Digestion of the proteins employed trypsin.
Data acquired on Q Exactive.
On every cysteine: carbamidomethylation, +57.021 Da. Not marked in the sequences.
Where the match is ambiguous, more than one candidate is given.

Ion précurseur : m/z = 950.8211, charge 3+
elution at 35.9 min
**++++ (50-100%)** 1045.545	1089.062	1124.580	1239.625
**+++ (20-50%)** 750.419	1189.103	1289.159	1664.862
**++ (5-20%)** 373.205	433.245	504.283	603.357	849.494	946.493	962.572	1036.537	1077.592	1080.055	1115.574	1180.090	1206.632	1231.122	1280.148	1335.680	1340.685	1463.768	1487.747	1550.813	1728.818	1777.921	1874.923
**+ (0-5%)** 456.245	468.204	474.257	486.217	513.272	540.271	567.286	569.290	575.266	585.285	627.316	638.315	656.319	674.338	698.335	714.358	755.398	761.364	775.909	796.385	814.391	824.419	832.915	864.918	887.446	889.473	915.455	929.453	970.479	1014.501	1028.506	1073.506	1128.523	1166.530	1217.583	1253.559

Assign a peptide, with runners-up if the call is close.
1) SSVVTEASPTNLNSKEEDLVFVAGATGK 0.99

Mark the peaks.
373.205 is b4, 433.245 is y5, 456.245 is b5-H2O, 474.257 is b5, 504.283 is y6, 585.285 is b6-H2O, 603.357 is y7, 627.316 is internal-PTNLNS, 656.319 is b7-H2O, 674.338 is b7, 750.419 is y8, 761.364 is b8, 775.909 is y15^2, 814.391 is b16-NH3^2, 824.419 is y16-NH3^2, 832.915 is y16^2, 849.494 is y9, 887.446 is b17^2, 889.473 is y17^2, 946.493 is y18^2, 962.572 is y10, 1036.537 is y20-H2O^2, 1045.545 is y20^2, 1073.506 is b11, 1077.592 is y11, 1080.055 is y21-H2O^2, 1089.062 is y21^2, 1115.574 is y22-H2O^2, 1124.580 is y22^2, 1180.090 is y23-H2O^2, 1189.103 is y23^2, 1206.632 is y12, 1231.122 is y24-NH3^2, 1239.625 is y24^2, 1280.148 is y25-H2O^2, 1289.159 is y25^2, 1335.680 is y13, 1463.768 is y14, 1550.813 is y15, 1664.862 is y16, 1777.921 is y17, 1874.923 is y18-NH3

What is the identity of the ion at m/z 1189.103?
m/z 1189.103, ion y23^2, the last 23 residues (EASPTNLNSKEEDLVFVAGATGK), charge 2+.

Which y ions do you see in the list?
y5, y6, y7, y8, y9, y10, y11, y12, y13, y14, y15, y16, y17, y18, y20, y21, y22, y23, y24 and y25.